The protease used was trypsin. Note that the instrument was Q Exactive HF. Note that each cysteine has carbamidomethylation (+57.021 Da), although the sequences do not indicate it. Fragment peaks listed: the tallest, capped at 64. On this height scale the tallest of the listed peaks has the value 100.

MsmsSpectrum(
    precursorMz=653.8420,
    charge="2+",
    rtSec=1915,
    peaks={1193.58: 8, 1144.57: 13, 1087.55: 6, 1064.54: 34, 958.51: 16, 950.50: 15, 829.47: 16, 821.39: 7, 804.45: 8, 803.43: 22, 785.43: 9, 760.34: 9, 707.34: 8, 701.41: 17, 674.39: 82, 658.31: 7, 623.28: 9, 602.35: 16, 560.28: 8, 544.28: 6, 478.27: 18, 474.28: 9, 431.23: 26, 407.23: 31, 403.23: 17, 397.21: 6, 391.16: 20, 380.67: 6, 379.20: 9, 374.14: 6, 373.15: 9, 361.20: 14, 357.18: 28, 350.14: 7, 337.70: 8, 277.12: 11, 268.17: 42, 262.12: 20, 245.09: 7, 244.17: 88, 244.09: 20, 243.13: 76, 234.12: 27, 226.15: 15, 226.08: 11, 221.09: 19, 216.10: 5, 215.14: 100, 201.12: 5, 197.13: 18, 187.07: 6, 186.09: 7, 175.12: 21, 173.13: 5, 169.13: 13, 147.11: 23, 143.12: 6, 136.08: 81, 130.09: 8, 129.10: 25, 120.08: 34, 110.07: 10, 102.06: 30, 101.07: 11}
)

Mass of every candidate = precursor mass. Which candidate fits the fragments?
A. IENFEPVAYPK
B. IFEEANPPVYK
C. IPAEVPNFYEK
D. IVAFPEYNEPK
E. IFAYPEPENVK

A, that is, IENFEPVAYPK.

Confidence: secure, 99%
Ions assigned:
imm E	102.06
imm F	120.08
y1-H2O	129.10
y1-NH3	130.09
imm Y	136.08
y1	147.11
int(PV-CO)	169.13
int(PV)	197.13
a2	215.14
int(EN-CO)	216.10
int(EN-H2O)	226.08
y2-H2O	226.15
int(NF-CO)	234.12
b2	243.13
int(EN)	244.09
y2	244.17
int(NF)	262.12
int(PVA)	268.17
int(FE)	277.12
y6^2	337.70
b3	357.18
int(ENF-H2O)	373.15
int(ENF)	391.16
int(EPVA)	397.21
y3	407.23
int(PVAY)	431.23
y4	478.27
y6	674.39
y7-H2O	785.43
y7	803.43
y8	950.50
y9	1064.54
y10	1193.58
Further peaks fit a co-eluting peptide: YGLTLHFDGER, 2+, precursor 654.33. Ions: y1 175.12, b2 221.09, y5 623.28, y6 760.34, y9 1087.55, y10 1144.57